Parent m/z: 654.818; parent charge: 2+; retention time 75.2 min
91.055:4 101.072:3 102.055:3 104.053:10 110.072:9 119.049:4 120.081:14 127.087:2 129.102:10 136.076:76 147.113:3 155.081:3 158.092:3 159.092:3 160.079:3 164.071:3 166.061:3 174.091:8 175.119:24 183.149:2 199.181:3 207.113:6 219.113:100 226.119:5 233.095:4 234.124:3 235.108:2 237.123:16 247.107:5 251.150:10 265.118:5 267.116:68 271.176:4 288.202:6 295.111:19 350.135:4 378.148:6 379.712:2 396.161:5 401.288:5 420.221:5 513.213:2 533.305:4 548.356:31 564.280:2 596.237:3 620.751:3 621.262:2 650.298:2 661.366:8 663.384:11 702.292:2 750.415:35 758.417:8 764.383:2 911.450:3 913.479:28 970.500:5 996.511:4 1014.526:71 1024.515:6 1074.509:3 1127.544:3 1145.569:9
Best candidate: YMTYSDFILR, 99%
Mods: none
Molecular formula: C61H89N13O17S
Monoisotopic mass: 1307.6220 Da
Share of listed intensity explained: 64%
Backbone bonds with an ion: 9 of 9
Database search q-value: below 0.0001
Protein: EF-hand domain-containing protein (DPMN_031890, A0A9D4RIF1)
Organism: Dreissena polymorpha
Order not fixed by the main ion series: none
Ion assignments:
91.055 4 ?
101.072 3 ?
102.055 3 ?
104.053 10 imm M
110.072 9 ?
119.049 4 ?
120.081 14 imm F
127.087 2 ?
129.102 10 ?
136.076 76 imm Y
147.113 3 ?
155.081 3 ?
158.092 3 y1-NH3
159.092 3 ?
160.079 3 ?
164.071 3 ?
166.061 3 ?
174.091 8 ?
175.119 24 y1
183.149 2 ?
199.181 3 ?
207.113 6 ?
219.113 100 ?
226.119 5 ?
233.095 4 internal MT
234.124 3 ?
235.108 2 ?
237.123 16 internal TY-CO
247.107 5 internal TY-H2O
251.150 10 ?
265.118 5 internal TY
267.116 68 a2
271.176 4 y2-NH3
288.202 6 y2
295.111 19 b2
350.135 4 internal SDF
378.148 6 b3-H2O
379.712 2 ?
396.161 5 b3
401.288 5 y3
420.221 5 ?
513.213 2 ?
533.305 4 ?
548.356 31 y4
564.280 2 y9-H2O++
596.237 3 ?
620.751 3 ?
621.262 2 ?
650.298 2 ?
661.366 8 ?
663.384 11 y5
702.292 2 ?
750.415 35 y6
758.417 8 ?
764.383 2 ?
911.450 3 ?
913.479 28 y7
970.500 5 ?
996.511 4 y8-H2O
1014.526 71 y8
1024.515 6 ?
1074.509 3 ?
1127.544 3 ?
1145.569 9 y9

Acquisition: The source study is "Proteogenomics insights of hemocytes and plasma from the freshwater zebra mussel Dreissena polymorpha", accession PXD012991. The origin of the sample is Dreissena polymorpha. The sample was digested using trypsin. Instrument = Q Exactive.